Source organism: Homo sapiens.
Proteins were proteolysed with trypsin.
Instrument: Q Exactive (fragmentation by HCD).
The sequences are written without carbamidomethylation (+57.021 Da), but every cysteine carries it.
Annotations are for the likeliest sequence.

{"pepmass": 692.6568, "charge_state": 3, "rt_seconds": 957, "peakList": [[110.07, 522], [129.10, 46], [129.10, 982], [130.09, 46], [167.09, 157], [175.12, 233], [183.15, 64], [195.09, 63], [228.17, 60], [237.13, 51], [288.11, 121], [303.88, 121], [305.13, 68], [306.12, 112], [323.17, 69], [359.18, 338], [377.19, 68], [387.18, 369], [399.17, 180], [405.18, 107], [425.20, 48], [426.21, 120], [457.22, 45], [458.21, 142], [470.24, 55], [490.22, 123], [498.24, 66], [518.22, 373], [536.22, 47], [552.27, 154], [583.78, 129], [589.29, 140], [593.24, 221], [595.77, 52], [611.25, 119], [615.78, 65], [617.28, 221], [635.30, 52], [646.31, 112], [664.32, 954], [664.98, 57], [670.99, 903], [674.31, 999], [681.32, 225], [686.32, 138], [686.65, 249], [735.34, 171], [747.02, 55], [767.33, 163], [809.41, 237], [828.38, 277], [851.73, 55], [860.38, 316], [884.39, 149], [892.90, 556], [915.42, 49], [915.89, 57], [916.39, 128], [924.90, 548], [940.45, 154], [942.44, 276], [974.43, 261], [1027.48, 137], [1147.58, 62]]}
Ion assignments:
ion	m/z
y1	175.12
y7	915.42
y7++	458.21
y10++	615.78
y13++	767.33
y14++	860.38
y15++	924.90
y16++	974.43
b2	228.17
y7-CH4SO++	426.21
y10-CH4SO++	583.78
y13-CH4SO++	735.34
y14-CH4SO++	828.38
y15-CH4SO++	892.90
y15-H2O++	915.89
y15-NH3++	916.39
y16-CH4SO++	942.44
p-H2O+++	686.65
imm H	110.07
Best candidate: KVEWTSDTVDNEHM(ox)GRR
Match confidence: 90%
Alternative assignments: -
Mods: oxidation on M14
Formula: C85H134N28O31S
Monoisotopic mass: 2074.9491 Da
Precursor error: -0.2 ppm
Cleavages seen: 7 of 16
Protein: E3 ubiquitin-protein ligase PPP1R11 (PPP1R11, O60927)
Protein positions: 40-56
Protein's organism: Homo sapiens
Precursor neutral mass: 2074.949 Da
Order taken from the database: T5-D7, T8-D10, N11-R16